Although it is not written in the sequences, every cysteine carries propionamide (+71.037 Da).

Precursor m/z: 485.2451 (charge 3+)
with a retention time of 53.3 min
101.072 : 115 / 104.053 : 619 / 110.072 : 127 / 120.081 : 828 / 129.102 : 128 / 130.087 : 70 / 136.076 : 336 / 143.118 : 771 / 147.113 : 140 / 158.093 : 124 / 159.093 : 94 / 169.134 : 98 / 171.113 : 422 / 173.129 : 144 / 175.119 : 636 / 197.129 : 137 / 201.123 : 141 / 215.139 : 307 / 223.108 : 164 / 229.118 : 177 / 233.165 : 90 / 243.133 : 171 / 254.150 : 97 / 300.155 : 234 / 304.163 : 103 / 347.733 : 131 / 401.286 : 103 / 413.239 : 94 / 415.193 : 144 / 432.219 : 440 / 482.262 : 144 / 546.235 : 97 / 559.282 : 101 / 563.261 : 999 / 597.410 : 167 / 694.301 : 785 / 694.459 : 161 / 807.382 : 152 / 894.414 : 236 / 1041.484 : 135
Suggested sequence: AVELFSLMMQER, probability 99%
Mods: none | Calculated monoisotopic mass: 1452.7105 Da | Precursor mass error: +2.0 ppm | Explained intensity: 77% | Neutral mass: 1452.713 Da | Order not fixed by the main ion series: A1-V2
Peak identities:
101.072 : 115 <imm Q> / 104.053 : 619 <imm M> / 110.072 : 127 <?> / 120.081 : 828 <imm F> / 129.102 : 128 <?> / 130.087 : 70 <?> / 136.076 : 336 <?> / 143.118 : 771 <a2> / 147.113 : 140 <?> / 158.093 : 124 <y1-17> / 159.093 : 94 <?> / 169.134 : 98 <?> / 171.113 : 422 <b2> / 173.129 : 144 <internal-SL-28> / 175.119 : 636 <y1> / 197.129 : 137 <?> / 201.123 : 141 <internal-SL> / 215.139 : 307 <internal-EL-28> / 223.108 : 164 <?> / 229.118 : 177 <internal-VE> / 233.165 : 90 <?> / 243.133 : 171 <internal-EL> / 254.150 : 97 <?> / 300.155 : 234 <b3> / 304.163 : 103 <y2> / 347.733 : 131 <?> / 401.286 : 103 <?> / 413.239 : 94 <b4> / 415.193 : 144 <y3-17> / 432.219 : 440 <y3> / 482.262 : 144 <?> / 546.235 : 97 <y4-17> / 559.282 : 101 <?> / 563.261 : 999 <y4> / 597.410 : 167 <?> / 694.301 : 785 <y5> / 694.459 : 161 <?> / 807.382 : 152 <y6> / 894.414 : 236 <y7> / 1041.484 : 135 <y8>

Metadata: enzyme=trypsin. The mass spectrometer was Q Exactive.